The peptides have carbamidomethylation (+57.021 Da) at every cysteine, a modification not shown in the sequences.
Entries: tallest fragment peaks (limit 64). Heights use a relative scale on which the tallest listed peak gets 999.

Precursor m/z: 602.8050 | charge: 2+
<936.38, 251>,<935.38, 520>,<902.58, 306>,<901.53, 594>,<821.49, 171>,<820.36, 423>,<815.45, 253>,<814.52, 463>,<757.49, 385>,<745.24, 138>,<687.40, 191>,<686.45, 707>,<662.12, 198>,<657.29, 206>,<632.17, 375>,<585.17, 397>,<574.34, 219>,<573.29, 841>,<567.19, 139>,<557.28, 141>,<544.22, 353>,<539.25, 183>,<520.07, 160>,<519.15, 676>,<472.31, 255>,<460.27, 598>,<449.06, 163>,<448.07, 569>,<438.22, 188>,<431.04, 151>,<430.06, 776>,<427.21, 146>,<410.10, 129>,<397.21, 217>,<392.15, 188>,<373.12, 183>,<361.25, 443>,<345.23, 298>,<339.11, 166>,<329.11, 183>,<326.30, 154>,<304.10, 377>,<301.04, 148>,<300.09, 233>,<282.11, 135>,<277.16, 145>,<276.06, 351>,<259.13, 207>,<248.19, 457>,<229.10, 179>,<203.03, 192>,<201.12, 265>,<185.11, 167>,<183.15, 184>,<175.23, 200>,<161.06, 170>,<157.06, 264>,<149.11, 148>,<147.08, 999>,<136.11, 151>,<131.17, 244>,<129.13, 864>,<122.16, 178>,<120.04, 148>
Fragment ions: {"y1": 175.23, "y2": 304.10, "y3": 361.25, "y5": 519.15, "b5": 557.28, "b6": 686.45, "b7": 757.49, "b9": 901.53, "a1": 129.13, "y5 M+1": 520.07, "b6 M+1": 687.40, "b9 M+1": 902.58}
Leading candidate: RNGTKEASGER
Probability correct: 80%
Neutral mass: 1203.595 Da

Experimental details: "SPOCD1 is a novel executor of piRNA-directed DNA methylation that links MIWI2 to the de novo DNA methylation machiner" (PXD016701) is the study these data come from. The sample was obtained from Mus musculus. Recorded for this sample: material: foetal testis; time: embryonic day 16.5; genotype: wild type; treatment: benzonase; extract: anti-HA immunoprecipitation. The peptides come from proteins digested with trypsin. The spectra come from Orbitrap Fusion Lumos, and fragmentation was by HCD. MS2 resolution: low (0.5 m/z tolerance).